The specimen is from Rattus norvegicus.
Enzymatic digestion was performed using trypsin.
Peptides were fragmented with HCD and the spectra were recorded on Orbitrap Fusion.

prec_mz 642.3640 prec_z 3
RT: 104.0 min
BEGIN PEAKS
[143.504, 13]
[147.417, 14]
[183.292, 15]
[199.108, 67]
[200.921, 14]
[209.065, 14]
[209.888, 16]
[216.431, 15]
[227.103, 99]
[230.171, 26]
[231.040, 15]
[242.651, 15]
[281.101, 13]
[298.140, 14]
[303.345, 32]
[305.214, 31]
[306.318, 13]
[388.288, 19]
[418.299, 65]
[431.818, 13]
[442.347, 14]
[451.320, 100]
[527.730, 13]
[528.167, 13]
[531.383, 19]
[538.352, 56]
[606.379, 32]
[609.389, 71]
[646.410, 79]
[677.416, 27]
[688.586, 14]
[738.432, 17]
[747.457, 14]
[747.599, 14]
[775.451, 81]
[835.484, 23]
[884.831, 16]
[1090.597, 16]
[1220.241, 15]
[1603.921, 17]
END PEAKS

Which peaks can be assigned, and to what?
451.320: y1 +K[+304.2071]
538.352: y2 +S
609.389: y3 +A
738.432: y4 +E
835.484: y5 +P
418.299: b1 +[+304.2071]-L
531.383: b2 +L
646.410: b3 +D
775.451: b4 +E
1090.597: b7 +LSD
747.457: a4
199.108: int PE-28
227.103: int PE
298.140: int PEA
305.214: whole tag

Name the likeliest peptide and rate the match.
[+304.2071]-LLDELSDPEASK[+304.2071] 99%